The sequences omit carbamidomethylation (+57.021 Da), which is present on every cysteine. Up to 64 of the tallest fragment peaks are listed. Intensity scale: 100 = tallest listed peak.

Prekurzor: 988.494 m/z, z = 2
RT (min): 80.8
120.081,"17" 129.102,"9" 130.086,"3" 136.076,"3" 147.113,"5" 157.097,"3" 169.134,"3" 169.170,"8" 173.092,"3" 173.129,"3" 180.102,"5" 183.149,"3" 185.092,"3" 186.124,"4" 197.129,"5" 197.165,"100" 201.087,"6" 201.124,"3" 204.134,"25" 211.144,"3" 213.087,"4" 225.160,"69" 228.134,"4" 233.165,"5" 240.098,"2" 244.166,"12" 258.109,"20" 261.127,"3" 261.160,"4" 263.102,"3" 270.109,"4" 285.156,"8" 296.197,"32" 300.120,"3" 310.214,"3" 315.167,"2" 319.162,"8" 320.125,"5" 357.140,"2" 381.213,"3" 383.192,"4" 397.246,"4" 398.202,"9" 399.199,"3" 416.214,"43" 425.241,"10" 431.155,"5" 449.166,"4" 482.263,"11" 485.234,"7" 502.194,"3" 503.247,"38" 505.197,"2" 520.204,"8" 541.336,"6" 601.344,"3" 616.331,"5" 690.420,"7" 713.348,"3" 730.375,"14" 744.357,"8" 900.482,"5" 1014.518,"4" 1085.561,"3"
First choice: [+26.0157]-VVAEGFDFANGINISPDGK
Posterior probability: 0.90
PTMs: an acetaldehyde adduct on the N-terminus
Share of listed intensity explained: 84%
Measured neutral mass: 1974.973 Da
Interpreted peaks:
- y1 +K, 147.113
- y2 +G, 204.134
- y3 +D, 319.162
- y4 +P, 416.214
- y5 +S, 503.247
- y6 +I, 616.331
- y7 +N, 730.375
- y9 +GI, 900.482
- y10 +N, 1014.518
- y11 +A, 1085.561
- b2 +[+26.0157]-VV, 225.160
- b3 +A, 296.197
- b4 +E, 425.241
- b5 +G, 482.263
- b7 +FD, 744.357
- y1-H2O, 129.102
- y1-NH3, 130.086
- y2-H2O, 186.124
- y4-H2O, 398.202
- y5-H2O, 485.234
- y7-NH3, 713.348
- a2, 197.165
- a4, 397.246
- int SP-CO, 157.097
- int AE-CO, 173.092
- int IS-CO, 173.129
- int SP, 185.092
- int AE, 201.087
- int IS, 201.124
- int PD, 213.087
- int IN, 228.134
- int AEG-H2O, 240.098
- int AEG, 258.109
- int FD, 263.102
- int PDG, 270.109
- int NGI, 285.156
- int SPD, 300.120
- int NIS, 315.167
- int GFD, 320.125
- int SPDG, 357.140
- int NGIN, 399.199
- int EGFD, 449.166
- immonium F, 120.081

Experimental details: Proteins were subjected to digestion with trypsin. Run on Q Exactive, fragmented with HCD.